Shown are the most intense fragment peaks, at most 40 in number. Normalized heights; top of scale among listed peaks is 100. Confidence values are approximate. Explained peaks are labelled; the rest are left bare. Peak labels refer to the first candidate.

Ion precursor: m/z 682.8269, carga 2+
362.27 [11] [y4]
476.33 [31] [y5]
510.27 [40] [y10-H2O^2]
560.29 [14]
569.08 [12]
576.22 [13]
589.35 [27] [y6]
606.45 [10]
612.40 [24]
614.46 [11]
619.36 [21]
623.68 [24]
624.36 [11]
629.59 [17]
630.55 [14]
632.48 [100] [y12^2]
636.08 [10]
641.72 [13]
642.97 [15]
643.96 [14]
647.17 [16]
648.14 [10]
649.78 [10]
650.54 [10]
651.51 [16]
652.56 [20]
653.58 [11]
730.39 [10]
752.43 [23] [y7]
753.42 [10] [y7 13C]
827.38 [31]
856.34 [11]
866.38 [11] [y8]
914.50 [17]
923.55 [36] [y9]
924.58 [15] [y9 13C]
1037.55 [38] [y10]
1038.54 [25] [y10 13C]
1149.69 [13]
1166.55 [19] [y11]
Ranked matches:
1. TPENGNYLNGGTK: secure, 99%
Calculated mass: 1363.6368 Da | Bonds covered: 9 of 12 | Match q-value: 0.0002 | Observed mass: 1363.639 Da

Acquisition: The sample material stems from Arabidopsis thaliana. Sample conditions: strain: Col-0; material: whole seedlings; genotype: overexpression of GFP-MRF7; treatment: GFP-Trap pull-down; time: 2 weeks; medium: half-strength MS agar; extract: GFP-Trap co-immunoprecipitate, in-gel trypsin digest. The peptides result from digestion with trypsin. The spectra come from LTQ Orbitrap Velos, and fragmentation was by CID. Low-resolution MS/MS; allow 0.5 m/z on fragment masses.